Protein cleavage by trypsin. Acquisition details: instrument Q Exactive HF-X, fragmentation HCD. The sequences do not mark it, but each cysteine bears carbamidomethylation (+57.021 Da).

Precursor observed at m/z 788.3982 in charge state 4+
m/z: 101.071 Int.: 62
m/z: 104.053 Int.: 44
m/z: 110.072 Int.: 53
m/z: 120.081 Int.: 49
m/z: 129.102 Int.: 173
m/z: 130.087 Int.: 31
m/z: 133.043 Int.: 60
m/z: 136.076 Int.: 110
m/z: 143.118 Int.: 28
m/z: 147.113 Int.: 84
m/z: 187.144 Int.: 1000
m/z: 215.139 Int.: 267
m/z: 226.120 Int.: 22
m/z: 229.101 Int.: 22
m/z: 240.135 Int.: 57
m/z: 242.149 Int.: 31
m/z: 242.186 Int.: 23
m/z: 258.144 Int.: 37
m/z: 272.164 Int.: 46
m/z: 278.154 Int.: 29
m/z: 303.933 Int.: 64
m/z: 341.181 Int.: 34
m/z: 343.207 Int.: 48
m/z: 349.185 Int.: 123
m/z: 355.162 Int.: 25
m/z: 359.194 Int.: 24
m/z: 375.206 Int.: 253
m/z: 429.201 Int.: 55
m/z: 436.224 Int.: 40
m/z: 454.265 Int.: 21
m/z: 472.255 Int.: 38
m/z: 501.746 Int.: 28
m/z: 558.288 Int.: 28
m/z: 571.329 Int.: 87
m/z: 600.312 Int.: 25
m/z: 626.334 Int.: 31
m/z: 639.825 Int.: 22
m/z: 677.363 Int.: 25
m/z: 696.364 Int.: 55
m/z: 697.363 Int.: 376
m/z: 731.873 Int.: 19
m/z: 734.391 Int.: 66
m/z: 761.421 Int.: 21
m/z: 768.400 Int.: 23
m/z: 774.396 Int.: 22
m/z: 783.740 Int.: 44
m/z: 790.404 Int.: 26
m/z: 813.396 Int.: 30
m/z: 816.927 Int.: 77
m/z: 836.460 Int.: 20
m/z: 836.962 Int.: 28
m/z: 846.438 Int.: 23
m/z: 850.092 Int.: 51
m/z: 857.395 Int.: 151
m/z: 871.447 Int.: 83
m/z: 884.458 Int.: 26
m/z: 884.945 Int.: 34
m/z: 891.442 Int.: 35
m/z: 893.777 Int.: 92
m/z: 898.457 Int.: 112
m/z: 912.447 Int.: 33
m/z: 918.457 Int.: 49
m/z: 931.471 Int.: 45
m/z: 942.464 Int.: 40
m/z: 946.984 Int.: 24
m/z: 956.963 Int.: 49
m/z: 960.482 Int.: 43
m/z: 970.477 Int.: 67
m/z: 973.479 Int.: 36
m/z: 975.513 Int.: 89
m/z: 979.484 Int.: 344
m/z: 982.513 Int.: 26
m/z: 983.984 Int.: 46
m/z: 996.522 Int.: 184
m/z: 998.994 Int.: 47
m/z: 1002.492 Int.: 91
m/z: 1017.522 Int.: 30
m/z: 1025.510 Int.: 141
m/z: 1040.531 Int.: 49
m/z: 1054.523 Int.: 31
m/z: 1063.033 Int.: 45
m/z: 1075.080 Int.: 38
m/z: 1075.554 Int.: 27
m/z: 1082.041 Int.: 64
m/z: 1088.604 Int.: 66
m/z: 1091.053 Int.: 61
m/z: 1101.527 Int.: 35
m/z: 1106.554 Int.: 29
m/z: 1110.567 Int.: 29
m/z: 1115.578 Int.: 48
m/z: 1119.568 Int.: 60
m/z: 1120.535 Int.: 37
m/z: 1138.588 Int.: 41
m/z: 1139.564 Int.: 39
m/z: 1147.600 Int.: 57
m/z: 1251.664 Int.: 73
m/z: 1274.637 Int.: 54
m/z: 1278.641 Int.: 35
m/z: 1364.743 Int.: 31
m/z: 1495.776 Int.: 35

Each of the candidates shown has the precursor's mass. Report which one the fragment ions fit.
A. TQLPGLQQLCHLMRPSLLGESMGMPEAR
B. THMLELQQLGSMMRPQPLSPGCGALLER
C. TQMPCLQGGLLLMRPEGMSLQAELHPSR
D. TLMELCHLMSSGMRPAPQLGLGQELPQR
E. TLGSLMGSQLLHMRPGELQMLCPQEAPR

Select E (TLGSLMGSQLLHMRPGELQMLCPQEAPR). Count of matched b and y ions: 4 for A, 2 for B, 2 for C, 3 for D and 26 for E.

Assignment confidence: 99%
Annotation: a2 187.144; y6 697.363; y26(3+) 979.484; b2 215.139; y7 857.395; y17(2+) 1025.510; y6(2+) 349.185; b24(3+) 893.777; y8 970.477; y18(2+) 1082.041; immonium Q 101.071; b20(2+) 1091.053; immonium C(cam) 133.043; b21(2+) 1147.600; int(LGS-18) 240.135; y7(2+) 429.201; y22(2+) 1274.637; immonium H 110.072; y22(3+) 850.092; y16(2+) 956.963; y3 343.207; b3 272.164; y24(3+) 931.471; immonium M 104.053; b26(3+) 960.482; y19(2+) 1138.588; y4 472.255; int(LGS) 258.144; y9 1101.527; y15(2+) 891.442; b4-18 341.181; int(QL) 242.149; y14(2+) 813.396; int(PQE) 355.162; y5 600.312; b4 359.194; int(PQ) 226.120; b5-18 454.265